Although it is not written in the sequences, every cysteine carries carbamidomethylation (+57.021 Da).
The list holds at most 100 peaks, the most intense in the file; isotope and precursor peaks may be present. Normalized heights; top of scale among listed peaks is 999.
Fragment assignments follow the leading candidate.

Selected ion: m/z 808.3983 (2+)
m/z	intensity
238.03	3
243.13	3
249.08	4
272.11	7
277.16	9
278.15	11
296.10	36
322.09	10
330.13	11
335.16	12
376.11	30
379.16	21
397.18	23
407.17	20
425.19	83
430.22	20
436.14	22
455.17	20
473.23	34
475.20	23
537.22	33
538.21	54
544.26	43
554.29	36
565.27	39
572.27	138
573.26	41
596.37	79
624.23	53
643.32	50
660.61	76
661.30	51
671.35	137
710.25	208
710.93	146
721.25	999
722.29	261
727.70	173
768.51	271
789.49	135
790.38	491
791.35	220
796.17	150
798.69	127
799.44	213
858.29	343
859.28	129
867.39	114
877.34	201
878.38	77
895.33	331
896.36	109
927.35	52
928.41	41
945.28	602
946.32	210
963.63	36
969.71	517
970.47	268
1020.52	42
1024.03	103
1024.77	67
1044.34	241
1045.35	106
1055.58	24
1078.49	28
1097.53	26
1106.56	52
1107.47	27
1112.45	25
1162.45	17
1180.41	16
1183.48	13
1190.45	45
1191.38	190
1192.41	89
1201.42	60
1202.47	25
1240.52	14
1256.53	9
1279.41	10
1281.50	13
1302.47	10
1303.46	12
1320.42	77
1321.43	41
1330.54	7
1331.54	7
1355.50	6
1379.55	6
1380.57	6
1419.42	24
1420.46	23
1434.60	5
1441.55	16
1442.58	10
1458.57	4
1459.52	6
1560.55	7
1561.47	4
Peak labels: 436.14 (y_3) | 537.22 (y_4) | 624.23 (y_5) | 721.25 (y_6) | 858.29 (y_7) | 945.28 (y_8) | 473.23 (y_8^2) | 1044.34 (y_9) | 1191.38 (y_10) | 596.37 (y_10^2) | 1320.42 (y_11) | 660.61 (y_11^2) | 1419.42 (y_12) | 710.25 (y_12^2) | 296.10 (b_3) | 425.19 (b_4) | 572.27 (b_5) | 671.35 (b_6) | 895.33 (b_8) | 1281.50 (b_12) | 1441.55 (b_13) | 927.35 (y_8-H2O) | 554.29 (b_5-H2O) | 877.34 (b_8-H2O) | 397.18 (a_4) | 544.26 (a_5) | 643.32 (a_6) | 867.39 (a_8) | 799.44 (parent-H2O^2) | 573.26 (b_5+i) | 722.29 (y_6+i) | 859.28 (y_7+i) | 896.36 (b_8+i) | 946.32 (y_8+i) | 1045.35 (y_9+i) | 1192.41 (y_10+i) | 1321.43 (y_11+i) | 1420.46 (y_12+i) | 1442.58 (b_13+i)
Hits:
  PVVEFVSHPSTTCR [confident]
Formula: C70H110N20O22S
Calculated monoisotopic mass: 1614.7824 Da
Precursor error: -0.2 ppm
Intensity explained: 60%
Backbone bonds with an ion: 12 of 13
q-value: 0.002
Organism: Homo sapiens
Neutral mass: 1614.782 Da

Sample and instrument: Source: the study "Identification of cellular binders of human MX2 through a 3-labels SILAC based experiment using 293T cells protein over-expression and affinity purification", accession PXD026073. Source species: Homo sapiens. Recorded for this sample: strain: 293T; material: cell lysate; extract: streptavidin affinity purification. Cleaved with trypsin. The instrument used was LTQ Orbitrap Velos. The fragment scans are low resolution (about ±0.5 m/z).